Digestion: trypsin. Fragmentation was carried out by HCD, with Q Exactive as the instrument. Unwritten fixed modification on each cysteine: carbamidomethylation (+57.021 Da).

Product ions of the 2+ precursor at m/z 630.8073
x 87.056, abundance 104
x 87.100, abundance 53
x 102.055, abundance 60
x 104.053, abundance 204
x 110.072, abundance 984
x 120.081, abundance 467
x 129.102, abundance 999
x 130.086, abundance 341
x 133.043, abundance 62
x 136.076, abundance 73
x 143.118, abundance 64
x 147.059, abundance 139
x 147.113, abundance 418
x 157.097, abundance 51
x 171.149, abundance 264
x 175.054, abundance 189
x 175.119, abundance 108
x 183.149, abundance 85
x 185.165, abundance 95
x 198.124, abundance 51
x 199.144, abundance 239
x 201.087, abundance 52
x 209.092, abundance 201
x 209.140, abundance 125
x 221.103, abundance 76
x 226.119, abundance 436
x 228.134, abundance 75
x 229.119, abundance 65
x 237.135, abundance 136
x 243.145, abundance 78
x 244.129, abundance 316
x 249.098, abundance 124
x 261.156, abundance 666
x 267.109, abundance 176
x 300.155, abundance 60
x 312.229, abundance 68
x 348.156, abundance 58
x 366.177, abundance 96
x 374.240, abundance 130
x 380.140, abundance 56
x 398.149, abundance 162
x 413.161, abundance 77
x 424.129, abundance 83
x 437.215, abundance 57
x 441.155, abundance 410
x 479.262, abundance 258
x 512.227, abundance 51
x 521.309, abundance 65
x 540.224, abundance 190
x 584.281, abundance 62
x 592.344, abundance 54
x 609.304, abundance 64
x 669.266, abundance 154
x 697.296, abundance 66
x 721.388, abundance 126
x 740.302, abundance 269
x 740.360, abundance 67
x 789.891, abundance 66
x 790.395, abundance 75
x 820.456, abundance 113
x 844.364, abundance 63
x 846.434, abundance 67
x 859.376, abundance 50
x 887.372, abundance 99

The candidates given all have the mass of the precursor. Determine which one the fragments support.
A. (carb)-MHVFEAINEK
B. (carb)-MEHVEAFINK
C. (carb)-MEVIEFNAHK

Option B. For the b and y ions, the match counts are 2 for A, 14 for B and 3 for C.

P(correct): 0.90
Identified fragments: 129.102 (y1-H2O); 110.072 (H immonium); 261.156 (y2); 120.081 (F immonium); 147.113 (y1); 441.155 (b3); 130.086 (y1-NH3); 244.129 (y2-NH3); 740.302 (b6); 479.262 (y8(2+)); 104.053 (M immonium); 540.224 (b4); 175.054 (b1); 267.109 (internal EH); 669.266 (b5); 147.059 (a1); 237.135 (internal HV); 374.240 (y3); 721.388 (y6); 209.140 (internal HV-CO); 249.098 (internal EH-H2O); 820.456 (y7); 87.056 (N immonium); 887.372 (b7); 366.177 (internal EHV); 243.145 (y2-H2O); 413.161 (a3); 228.134 (internal IN); 521.309 (y4); 229.119 (internal VE); 300.155 (internal VEA); 102.055 (E immonium); 348.156 (internal EAF); 437.215 (internal HVEA); 592.344 (y5); 201.087 (internal EA); 512.227 (a4); 859.376 (a7)